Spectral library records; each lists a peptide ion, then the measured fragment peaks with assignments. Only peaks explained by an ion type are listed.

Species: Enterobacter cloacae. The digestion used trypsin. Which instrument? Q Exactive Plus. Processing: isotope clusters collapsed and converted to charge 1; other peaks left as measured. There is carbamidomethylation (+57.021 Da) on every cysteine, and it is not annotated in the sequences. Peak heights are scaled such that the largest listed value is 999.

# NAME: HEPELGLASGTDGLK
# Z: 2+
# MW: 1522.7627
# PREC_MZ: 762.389
M/Z,Rel. Int.,ion
1257.67,767,y13
1031.58,62,y11
918.49,158,y10
748.39,60,y8
677.35,104,y7
590.31,45,y6
317.22,60,y3
267.11,999,b2
249.10,287,b2-H2O
239.11,315,a2
147.11,255,y1
130.09,60,y1-NH3
129.10,746,y1-H2O
110.07,377,immonium H
Confidence in the match: 99%

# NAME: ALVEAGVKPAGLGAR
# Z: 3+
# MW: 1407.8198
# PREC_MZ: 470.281
M/Z,Rel. Int.,ion
1224.71,376,y13
1206.70,12,y13-H2O
1125.64,341,y12
1107.63,142,y12-H2O
996.60,426,y11
925.56,154,y10
769.47,310,y8
641.37,999,y7
624.35,15,y7-NH3
544.32,47,y6
473.28,43,y5
376.72,14,y8-NH3^2
357.18,73,VEAG internal
339.20,167,PAGL internal
303.18,26,y3
300.16,28,VEA internal
284.20,35,b3
258.11,55,EAG internal
242.15,10,AGL internal
229.12,92,VE internal
228.17,27,VK internal
228.14,15,AGV internal
226.12,11,PAG internal
213.16,19,LV internal
201.12,93,VE-CO internal
201.09,17,EA internal
185.16,35,LV-CO internal
185.13,291,b2
183.08,15,EA-H2O internal
175.12,52,y1
173.09,12,EA-CO internal
171.11,37,GL internal
169.10,133,PA internal
158.09,12,y1-NH3
157.13,423,a2
143.12,11,GL-CO internal
141.10,63,PA-CO internal
102.06,19,immonium E
Confidence in the match: 99%